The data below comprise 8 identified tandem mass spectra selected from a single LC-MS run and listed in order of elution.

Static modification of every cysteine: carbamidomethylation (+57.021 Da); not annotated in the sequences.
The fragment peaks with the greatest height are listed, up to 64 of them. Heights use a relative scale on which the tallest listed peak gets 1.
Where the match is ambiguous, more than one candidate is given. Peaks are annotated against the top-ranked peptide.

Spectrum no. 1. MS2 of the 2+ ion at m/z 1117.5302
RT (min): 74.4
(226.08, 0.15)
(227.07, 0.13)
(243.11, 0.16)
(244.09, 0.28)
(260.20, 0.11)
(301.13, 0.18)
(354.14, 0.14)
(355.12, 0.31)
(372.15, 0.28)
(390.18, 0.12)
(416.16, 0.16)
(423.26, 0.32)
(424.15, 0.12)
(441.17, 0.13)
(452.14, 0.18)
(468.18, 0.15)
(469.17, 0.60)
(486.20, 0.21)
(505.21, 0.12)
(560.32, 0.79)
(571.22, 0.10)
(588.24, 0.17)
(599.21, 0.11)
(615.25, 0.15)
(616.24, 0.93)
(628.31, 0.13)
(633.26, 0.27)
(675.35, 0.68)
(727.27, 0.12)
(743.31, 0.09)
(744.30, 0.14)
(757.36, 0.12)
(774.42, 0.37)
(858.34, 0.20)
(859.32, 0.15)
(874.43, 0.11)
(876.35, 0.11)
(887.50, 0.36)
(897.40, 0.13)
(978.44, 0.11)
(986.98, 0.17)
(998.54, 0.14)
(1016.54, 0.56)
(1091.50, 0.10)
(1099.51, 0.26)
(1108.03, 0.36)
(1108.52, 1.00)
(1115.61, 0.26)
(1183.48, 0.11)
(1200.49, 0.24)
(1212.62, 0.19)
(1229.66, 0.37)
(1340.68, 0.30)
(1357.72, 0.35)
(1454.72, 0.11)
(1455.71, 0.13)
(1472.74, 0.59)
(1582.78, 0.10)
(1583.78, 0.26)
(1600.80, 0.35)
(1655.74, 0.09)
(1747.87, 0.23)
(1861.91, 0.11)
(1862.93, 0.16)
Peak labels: y2 at 260.20; y3 at 423.26; y4 at 560.32; y5 at 675.35; y6 at 774.42; y7 at 887.50; y8 at 1016.54; y9 at 1115.61; y10 at 1229.66; y11 at 1357.72; y12 at 1472.74; y13 at 1600.80; y14 at 1747.87; y14++ at 874.43; y15 at 1861.91; b2 at 244.09; b3 at 372.15; b4 at 486.20; b5 at 633.26; b7 at 876.35; y8-H2O at 998.54; y10-NH3 at 1212.62; y11-NH3 at 1340.68; y12-H2O at 1454.72; y12-NH3 at 1455.71; y13-H2O at 1582.78; y13-NH3 at 1583.78; y16-NH3++ at 986.98; b2-H2O at 226.08; b2-NH3 at 227.07; b3-H2O at 354.14; b3-NH3 at 355.12; b4-H2O at 468.18; b4-NH3 at 469.17; b5-H2O at 615.25; b5-NH3 at 616.24; b6-H2O at 743.31; b6-NH3 at 744.30; b7-H2O at 858.34; b7-NH3 at 859.32; b10-NH3 at 1200.49; b14-H2O at 1655.74; b15-NH3++ at 897.40; precursor-H2O++ at 1108.03; precursor-NH3++ at 1108.52; int. QN at 243.11; int. HY at 301.13; int. QNF at 390.18; int. DHY at 416.16; int. DQNF at 505.21; y15 iso1 at 1862.93
Peptide: QDQNFQDQNVELVDHYIK with an M+1 precursor
Estimated confidence: 99%
Also possible: none
Modifications: none | Formula: C97H145N27O34

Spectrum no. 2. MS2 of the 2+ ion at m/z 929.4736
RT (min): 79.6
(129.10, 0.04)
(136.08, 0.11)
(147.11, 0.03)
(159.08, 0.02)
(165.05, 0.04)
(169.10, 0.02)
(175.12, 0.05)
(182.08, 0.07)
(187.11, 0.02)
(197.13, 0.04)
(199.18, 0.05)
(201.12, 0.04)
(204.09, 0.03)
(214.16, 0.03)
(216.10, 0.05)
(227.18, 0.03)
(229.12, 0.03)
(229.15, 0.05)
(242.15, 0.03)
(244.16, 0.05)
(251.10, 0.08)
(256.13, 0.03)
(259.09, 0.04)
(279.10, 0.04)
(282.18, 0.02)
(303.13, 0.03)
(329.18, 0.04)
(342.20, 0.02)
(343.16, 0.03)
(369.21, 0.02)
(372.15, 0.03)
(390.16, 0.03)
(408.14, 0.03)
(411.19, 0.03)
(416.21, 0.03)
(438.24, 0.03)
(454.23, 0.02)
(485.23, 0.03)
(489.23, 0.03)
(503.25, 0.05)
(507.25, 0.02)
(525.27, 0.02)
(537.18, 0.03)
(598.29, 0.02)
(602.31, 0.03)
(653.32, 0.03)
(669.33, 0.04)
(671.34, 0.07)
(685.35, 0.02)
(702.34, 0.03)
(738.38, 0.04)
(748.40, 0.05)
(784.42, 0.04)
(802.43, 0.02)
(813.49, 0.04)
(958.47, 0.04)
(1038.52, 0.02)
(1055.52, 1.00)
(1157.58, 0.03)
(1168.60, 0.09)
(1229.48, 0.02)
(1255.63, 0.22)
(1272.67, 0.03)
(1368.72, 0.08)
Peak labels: y1 at 175.12; y6 at 738.38; y8 at 958.47; y9 at 1055.52; y10 at 1168.60; y11 at 1255.63; y12 at 1368.72; b2 at 187.11; b5 at 489.23; b6 at 602.31; b8 at 802.43; b2-H2O at 169.10; b3-H2O at 256.13; b4-H2O at 343.16; b7-H2O at 671.34; b8-H2O at 784.42; int. LS at 201.12; int. QL-CO at 214.16; int. SQ at 216.10; int. QL at 242.15; int. YS at 251.10; int. SSQ at 303.13; int. SQL at 329.18; int. SSSQ at 390.16; int. SSQL at 416.21; imm(Y) at 136.08
Peptide: VSSSQLSIPGYSTEFVR with an M+1 precursor
Estimated confidence: 99%
Also possible: none
Modifications: none | Formula: C82H129N21O28

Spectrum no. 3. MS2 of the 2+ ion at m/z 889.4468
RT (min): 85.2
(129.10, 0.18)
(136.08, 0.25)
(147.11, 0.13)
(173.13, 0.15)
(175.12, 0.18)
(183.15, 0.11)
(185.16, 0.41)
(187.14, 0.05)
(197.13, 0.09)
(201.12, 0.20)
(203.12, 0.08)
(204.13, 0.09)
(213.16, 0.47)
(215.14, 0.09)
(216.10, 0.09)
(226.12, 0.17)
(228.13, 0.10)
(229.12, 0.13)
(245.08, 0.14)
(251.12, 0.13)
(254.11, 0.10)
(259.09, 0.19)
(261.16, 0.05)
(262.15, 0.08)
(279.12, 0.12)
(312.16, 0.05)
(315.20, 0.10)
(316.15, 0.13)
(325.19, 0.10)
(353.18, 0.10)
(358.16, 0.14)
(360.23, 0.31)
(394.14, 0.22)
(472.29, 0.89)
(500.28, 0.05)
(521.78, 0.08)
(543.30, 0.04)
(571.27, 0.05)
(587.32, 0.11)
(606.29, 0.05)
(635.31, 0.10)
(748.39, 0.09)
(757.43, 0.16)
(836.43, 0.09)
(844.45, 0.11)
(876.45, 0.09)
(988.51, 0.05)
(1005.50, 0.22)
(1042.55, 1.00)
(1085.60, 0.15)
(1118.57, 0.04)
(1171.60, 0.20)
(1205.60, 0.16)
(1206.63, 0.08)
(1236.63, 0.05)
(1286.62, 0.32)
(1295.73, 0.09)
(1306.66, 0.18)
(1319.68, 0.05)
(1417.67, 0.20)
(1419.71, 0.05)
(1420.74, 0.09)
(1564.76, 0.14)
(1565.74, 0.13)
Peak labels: y1 at 175.12; y2 at 262.15; y4 at 472.29; y5 at 587.32; y7 at 757.43; y8 at 844.45; y10 at 1042.55; y10++ at 521.78; y11 at 1171.60; y12 at 1286.62; y13 at 1417.67; y14 at 1564.76; b2 at 213.16; b3 at 360.23; b5 at 606.29; y12-NH3++ at 635.31; a2 at 185.16; int. IS-CO at 173.13; int. IS at 201.12; int. LD at 229.12; int. DE at 245.08; int. FM-CO at 251.12; int. IF at 261.16; int. FM at 279.12; int. FMD at 394.14; int. PTSGLD at 571.27
Peptide: VIFMDEPTSGLDPISR with an M+1 precursor
Estimated confidence: 99%
Also possible: none
Modifications: none | Formula: C78H125N19O26S

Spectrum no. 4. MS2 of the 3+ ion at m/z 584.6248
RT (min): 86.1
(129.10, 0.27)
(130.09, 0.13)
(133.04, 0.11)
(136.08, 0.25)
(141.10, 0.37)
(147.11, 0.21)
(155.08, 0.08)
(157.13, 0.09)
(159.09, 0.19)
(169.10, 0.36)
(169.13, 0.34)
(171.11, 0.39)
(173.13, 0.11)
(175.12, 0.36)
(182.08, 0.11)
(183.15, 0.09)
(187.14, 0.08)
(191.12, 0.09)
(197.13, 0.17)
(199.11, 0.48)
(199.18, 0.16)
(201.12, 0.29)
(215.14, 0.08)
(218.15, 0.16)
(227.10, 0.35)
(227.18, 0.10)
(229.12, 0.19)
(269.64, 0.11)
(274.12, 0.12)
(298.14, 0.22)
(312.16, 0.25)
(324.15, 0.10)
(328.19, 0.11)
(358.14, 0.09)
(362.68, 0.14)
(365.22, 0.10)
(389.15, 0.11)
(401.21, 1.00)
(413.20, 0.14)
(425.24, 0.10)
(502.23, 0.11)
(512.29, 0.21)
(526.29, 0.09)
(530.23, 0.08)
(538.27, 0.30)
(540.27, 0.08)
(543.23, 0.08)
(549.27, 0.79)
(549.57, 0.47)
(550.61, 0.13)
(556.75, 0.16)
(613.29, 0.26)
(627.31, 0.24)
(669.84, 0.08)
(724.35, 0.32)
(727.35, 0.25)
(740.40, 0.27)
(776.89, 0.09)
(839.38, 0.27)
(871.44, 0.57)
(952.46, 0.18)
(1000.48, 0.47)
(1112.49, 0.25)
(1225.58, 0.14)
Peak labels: y1 at 175.12; y3 at 401.21; y4 at 538.27; y4++ at 269.64; y5 at 724.35; y5++ at 362.68; y6 at 839.38; y7 at 952.46; y8 at 1112.49; y8++ at 556.75; y9 at 1225.58; y9++ at 613.29; y10++ at 669.84; y11++ at 727.35; y13+++ at 550.61; b2 at 199.11; b4 at 413.20; b5 at 526.29; a2 at 171.11; int. PVD at 312.16; int. VDI at 328.19; int. CLD at 389.15; int. PVDI at 425.24; int. DILC at 502.23; imm(C(cam)) at 133.04; imm(W) at 159.09
Peptide: TPVDILCLDWHPER with an M+1 precursor
Estimated confidence: 99%
Also possible: none
Modifications: only the fixed ones | Formula: C78H119N21O23S

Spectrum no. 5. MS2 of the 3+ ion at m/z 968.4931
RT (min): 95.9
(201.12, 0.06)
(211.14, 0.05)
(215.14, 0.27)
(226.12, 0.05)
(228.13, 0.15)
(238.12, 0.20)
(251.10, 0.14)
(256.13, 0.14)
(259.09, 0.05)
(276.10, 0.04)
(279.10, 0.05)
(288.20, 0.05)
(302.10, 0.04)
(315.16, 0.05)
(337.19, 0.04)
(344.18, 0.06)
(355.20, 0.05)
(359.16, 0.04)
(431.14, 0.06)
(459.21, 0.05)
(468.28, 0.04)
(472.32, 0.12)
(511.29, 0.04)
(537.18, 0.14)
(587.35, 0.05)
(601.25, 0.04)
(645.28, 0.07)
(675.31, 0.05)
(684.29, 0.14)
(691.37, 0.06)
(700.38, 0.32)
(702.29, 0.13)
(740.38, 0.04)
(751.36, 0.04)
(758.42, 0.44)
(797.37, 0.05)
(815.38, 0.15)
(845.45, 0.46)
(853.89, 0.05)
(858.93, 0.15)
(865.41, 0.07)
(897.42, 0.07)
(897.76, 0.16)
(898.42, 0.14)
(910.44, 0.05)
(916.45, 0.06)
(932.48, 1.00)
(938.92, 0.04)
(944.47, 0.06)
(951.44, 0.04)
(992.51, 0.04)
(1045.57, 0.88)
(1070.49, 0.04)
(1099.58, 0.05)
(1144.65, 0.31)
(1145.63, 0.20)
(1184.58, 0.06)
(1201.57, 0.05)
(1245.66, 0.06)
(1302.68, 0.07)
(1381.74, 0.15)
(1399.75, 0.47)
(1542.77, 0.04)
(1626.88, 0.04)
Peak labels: y2 at 288.20; y4 at 472.32; y5 at 587.35; y7 at 758.42; y8 at 845.45; y9 at 932.48; y10 at 1045.57; y11 at 1144.65; y12 at 1245.66; y13 at 1302.68; y14 at 1399.75; y14++ at 700.38; b2 at 215.14; b3 at 344.18; b4 at 459.21; b6 at 645.28; b7 at 702.29; b8 at 815.38; y14-H2O at 1381.74; y14-H2O++ at 691.37; b7-H2O at 684.29; b8-H2O at 797.37; b9-H2O at 898.42; b11-H2O at 1070.49; int. LS at 201.12; int. PGT-H2O at 238.12; int. PGT at 256.13; int. DAD at 302.10; int. PGTV at 355.20; int. EDAD at 431.14; int. PGTVI at 468.28
Peptide: TIEDADGITATLSTNPGTVISSGNDALIR with an M+1 precursor
Estimated confidence: 98%
Also possible: none
Modifications: none | Formula: C121H204N34O48

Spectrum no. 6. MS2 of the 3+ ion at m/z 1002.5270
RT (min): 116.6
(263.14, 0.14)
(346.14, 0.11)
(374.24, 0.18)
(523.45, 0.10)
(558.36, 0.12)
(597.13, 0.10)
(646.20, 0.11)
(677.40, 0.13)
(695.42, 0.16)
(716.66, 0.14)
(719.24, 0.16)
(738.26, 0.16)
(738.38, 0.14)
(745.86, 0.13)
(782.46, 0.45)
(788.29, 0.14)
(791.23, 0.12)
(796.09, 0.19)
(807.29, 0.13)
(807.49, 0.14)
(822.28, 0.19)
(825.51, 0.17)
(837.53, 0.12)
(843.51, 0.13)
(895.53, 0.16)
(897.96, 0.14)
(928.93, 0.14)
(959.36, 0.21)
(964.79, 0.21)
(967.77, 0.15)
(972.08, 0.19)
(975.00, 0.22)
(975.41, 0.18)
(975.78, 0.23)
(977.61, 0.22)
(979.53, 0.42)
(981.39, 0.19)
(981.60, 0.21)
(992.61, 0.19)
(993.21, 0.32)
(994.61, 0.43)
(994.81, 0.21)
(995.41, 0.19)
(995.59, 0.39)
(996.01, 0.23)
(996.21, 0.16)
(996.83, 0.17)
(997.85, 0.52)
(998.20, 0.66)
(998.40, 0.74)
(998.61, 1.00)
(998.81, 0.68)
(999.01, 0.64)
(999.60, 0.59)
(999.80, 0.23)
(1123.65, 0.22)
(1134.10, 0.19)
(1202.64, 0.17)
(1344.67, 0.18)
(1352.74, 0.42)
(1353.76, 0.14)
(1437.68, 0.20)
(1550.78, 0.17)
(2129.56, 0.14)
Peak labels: y4 at 374.24; y6 at 558.36; y7 at 695.42; y8 at 782.46; y9 at 895.53; y11 at 1123.65; y13 at 1352.74; b7 at 738.38; b10 at 979.53; b14 at 1437.68; b15 at 1550.78
Peptide: SALTDLHGALLDDDLTTQDLLSHALGIGK with an M+2 precursor
Estimated confidence: 85%
Also possible: SALTDLHGALLDDDLTTQ[+0.9840]DLLSHALGIGK with an M+1 precursor, 5%
Either deamidation, or the instrument picked a heavier isotope.
Modifications: none | Formula: C130H215N35O46

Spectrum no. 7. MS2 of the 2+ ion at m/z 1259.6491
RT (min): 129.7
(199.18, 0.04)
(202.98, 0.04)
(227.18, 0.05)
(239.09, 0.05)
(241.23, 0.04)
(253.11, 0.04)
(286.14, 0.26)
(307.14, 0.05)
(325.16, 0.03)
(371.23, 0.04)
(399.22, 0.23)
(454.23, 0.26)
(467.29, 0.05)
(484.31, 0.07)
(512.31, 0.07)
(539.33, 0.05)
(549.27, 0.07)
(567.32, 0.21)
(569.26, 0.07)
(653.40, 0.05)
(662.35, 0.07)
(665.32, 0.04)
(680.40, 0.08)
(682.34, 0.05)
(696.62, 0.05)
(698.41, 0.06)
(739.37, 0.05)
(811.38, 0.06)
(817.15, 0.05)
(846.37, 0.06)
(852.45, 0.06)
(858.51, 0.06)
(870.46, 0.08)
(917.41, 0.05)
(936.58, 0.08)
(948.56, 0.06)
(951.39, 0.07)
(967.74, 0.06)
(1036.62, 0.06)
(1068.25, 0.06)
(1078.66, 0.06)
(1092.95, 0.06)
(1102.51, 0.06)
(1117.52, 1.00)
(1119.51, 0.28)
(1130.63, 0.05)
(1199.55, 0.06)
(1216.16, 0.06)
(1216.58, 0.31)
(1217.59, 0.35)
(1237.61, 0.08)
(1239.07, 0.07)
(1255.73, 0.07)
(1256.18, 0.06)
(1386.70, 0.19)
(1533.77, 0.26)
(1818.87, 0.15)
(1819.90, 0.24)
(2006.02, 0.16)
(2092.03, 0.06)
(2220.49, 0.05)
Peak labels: y2 at 307.14; y4 at 549.27; y5 at 662.35; y9 at 1117.52; y10 at 1216.58; y12 at 1386.70; y13 at 1533.77; y16 at 1818.87; b3 at 286.14; b4 at 399.22; b5 at 512.31; b7 at 698.41; b9 at 870.46; y10-NH3 at 1199.55; b7-H2O at 680.40; b9-H2O at 852.45; a4 at 371.23; a5 at 484.31; int. LL-CO at 199.18; int. LL at 227.18; int. PENDLL at 682.34; y10 iso1 at 1217.59
Peptide: LGDLLSVGDIFGIVPENDLLECK with an M+2 precursor
Estimated confidence: 99%
Also possible: none
Modifications: only the fixed ones | Formula: C112H182N26O37S

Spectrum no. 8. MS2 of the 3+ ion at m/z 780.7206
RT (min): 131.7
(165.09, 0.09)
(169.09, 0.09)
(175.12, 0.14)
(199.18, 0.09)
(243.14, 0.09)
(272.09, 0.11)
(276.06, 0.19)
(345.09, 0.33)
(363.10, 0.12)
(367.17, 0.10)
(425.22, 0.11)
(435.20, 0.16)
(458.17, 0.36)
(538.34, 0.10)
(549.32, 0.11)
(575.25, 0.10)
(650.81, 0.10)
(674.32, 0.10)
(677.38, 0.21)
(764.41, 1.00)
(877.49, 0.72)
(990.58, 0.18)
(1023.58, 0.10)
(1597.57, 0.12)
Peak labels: y1 at 175.12; y4 at 549.32; y5 at 677.38; y6 at 764.41; y7 at 877.49; y8 at 990.58; b2 at 276.06; b3 at 363.10; b5 at 575.25; b6 at 674.32; b3-H2O at 345.09; b4-H2O at 458.17
Peptide: DCSIVVLDEADMLLSQNFIR with an M+2 precursor
Estimated confidence: 99%
Also possible: none
Modifications: only the fixed ones | Formula: C100H164N26O34S2

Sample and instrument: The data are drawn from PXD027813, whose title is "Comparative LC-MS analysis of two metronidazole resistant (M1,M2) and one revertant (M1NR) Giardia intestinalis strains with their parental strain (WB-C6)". In terms of species, the sample is from Giardia lamblia ATCC 50803. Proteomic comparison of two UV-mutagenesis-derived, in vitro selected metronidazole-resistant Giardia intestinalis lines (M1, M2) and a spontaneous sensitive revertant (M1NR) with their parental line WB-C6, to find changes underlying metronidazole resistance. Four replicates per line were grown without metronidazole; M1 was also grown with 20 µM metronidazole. The proteins were cleaved with trypsin. Tandem mass spectra were obtained on Q Exactive Plus by means of HCD fragmentation.